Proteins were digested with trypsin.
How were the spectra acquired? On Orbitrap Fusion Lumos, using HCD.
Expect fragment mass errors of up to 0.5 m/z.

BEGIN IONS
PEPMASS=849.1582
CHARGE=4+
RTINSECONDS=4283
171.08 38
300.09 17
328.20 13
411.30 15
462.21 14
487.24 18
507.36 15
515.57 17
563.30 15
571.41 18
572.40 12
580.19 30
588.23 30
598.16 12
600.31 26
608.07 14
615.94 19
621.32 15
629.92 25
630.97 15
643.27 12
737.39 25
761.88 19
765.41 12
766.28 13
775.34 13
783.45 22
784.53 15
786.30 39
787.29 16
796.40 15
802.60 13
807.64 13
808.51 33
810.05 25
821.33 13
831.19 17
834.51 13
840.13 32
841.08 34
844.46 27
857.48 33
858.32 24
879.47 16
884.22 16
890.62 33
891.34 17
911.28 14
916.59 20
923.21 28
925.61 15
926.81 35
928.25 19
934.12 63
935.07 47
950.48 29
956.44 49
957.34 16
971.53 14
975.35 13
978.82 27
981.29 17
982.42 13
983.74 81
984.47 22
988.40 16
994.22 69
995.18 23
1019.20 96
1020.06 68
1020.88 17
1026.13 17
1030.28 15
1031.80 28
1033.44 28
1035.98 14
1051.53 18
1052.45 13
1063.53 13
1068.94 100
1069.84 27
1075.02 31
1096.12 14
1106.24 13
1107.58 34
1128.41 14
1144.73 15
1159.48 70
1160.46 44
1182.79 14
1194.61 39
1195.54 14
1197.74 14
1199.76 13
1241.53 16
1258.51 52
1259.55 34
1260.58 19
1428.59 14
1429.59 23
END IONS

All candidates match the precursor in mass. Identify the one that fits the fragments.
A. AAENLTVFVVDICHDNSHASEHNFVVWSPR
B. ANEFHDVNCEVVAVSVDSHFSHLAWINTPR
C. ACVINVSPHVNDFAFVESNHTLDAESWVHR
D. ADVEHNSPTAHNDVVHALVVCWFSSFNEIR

Answer: B (ANEFHDVNCEVVAVSVDSHFSHLAWINTPR). Ion matches (b and y): 11 for A, 27 for B, 12 for C and 8 for D.

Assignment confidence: 99%
Assigned peaks: {"300.09": "b5^2", "462.21": "b4", "487.24": "y4", "580.19": "b10^2", "600.31": "y5", "629.92": "b11^2", "786.30": "y6", "787.29": "y6 iso1", "841.08": "y14^2", "857.48": "y7", "890.62": "y15^2", "934.12": "y16^2", "983.74": "y17^2", "1019.20": "y18^2", "1068.94": "y19^2", "1107.58": "y9", "1159.48": "b10", "1160.46": "b10 iso1", "1182.79": "y21^2", "1194.61": "y10", "1195.54": "y10 iso1", "1258.51": "b11", "1259.55": "b11 iso1", "1428.59": "b13"}